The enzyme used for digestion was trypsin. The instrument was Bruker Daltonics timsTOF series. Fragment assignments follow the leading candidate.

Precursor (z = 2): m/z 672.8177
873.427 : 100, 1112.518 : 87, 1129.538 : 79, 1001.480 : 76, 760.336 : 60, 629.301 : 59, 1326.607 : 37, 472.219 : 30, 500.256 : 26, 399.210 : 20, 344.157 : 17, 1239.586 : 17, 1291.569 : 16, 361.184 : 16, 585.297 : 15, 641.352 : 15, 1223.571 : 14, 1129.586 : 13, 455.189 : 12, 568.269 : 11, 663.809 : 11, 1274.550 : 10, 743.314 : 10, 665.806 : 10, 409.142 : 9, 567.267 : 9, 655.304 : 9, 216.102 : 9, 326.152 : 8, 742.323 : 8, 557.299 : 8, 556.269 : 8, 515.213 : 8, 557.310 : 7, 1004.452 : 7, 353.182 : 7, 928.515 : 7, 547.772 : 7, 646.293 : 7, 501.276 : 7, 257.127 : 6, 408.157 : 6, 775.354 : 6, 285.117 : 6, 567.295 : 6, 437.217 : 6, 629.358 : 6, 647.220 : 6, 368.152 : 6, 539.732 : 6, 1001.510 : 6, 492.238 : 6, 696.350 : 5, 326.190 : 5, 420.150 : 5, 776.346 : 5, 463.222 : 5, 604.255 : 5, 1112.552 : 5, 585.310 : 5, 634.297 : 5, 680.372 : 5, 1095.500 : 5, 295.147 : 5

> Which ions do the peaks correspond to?
int. QQ (257.13), y2-NH3 (295.15), b3-H2O (326.15), b3 (344.16), y3 (399.21), y7^2 (437.22), b4-NH3 (455.19), b4 (472.22), y8-H2O^2 (492.24), y4 (500.26), y9-H2O^2 (556.27), b5-H2O (567.30), b5-NH3 (568.27), b5 (585.30), y5 (629.30), p-H2O^2 (663.81), y6-H2O (742.32), y6-NH3 (743.31), y6 (760.34), y7 (873.43), y8 (1001.48), y9-NH3 (1112.52), y9 (1129.54), y10-H2O (1239.59)

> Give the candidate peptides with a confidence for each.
{"SQQQLMETSHR": "99%"}

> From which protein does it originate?
Beta-galactosidase (lacZ, Q8X685, Escherichia coli), residues 964 to 974.

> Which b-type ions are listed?
b3, b4 and b5.

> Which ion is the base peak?
m/z 873.427 is identified as y7, representing the last 7 residues (LMETSHR), charge 1+.